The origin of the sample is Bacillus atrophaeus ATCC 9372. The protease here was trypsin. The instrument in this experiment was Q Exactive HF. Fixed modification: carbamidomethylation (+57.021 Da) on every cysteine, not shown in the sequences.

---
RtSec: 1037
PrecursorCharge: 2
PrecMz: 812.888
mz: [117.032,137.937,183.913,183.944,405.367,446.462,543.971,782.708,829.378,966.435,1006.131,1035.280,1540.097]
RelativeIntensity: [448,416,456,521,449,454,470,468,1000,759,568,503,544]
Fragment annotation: y7 at 829.378, y8 at 966.435
First choice: NSDKTIHPNDDVNR (60%) or something else (40%)